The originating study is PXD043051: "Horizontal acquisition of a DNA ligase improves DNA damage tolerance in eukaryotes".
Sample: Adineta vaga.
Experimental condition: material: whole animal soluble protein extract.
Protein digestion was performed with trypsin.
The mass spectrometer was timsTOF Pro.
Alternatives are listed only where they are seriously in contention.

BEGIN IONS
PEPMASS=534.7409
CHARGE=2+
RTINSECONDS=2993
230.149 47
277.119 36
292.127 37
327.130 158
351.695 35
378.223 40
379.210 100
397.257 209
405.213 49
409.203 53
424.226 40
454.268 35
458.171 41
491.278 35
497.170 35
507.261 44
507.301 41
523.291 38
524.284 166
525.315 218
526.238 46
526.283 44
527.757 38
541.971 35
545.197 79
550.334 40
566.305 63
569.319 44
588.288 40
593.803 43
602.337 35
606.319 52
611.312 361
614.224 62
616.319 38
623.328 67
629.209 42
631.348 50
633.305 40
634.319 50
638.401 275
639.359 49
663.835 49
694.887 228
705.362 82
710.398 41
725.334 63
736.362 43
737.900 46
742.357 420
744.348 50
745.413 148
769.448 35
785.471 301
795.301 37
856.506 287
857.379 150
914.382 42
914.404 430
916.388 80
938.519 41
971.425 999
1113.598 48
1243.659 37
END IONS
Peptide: PGGDMSSYVR
Conf.: confident, 99%
Mods: none
Theoretical neutral mass: 1067.4706 Da
Mass error: -3.1 ppm
Bond coverage: 7 of 9
Neutral mass: 1067.467 Da
Specificity: one end was not made by the enzyme
Fragment annotation: 524.284 -> y4 | 611.312 -> y5 | 742.357 -> y6 | 857.379 -> y7 | 914.404 -> y8 | 971.425 -> y9 | 327.130 -> b4 | 458.171 -> b5 | 545.197 -> b6 | 795.301 -> b8 | 507.261 -> y4-NH3 | 725.334 -> y6-NH3 | 614.224 -> b7-H2O